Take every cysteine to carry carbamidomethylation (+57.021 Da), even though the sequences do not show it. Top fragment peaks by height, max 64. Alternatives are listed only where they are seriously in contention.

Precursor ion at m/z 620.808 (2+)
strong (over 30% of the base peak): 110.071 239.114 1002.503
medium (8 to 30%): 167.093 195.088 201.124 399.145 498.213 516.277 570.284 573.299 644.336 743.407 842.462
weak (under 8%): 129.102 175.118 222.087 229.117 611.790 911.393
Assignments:
m/z 516.28: y(6)+
m/z 573.30: y(7)+ +G
m/z 644.34: y(8)+ +A
m/z 743.41: y(9)+ +V
m/z 1002.50: y(11)+ +CV
m/z 570.28: y(12)++ +H
m/z 239.11: b(2)+ +TH
m/z 399.15: b(3)+ +C
m/z 498.21: b(4)+ +V
m/z 129.10: y(1)-H2O+
m/z 110.07: imm H
Call: THCVVAGPGAGSK
Chance of being right: 0.99
Formula: C51H85N17O17S; Bonds covered: 7 of 12; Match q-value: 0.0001; Residues whose order the peaks leave open: P8-K13

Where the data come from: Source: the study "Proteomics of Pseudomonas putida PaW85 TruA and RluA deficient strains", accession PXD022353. Sample origin: Pseudomonas putida KT2440. The digesting enzyme was trypsin. These spectra were measured on LTQ Orbitrap XL.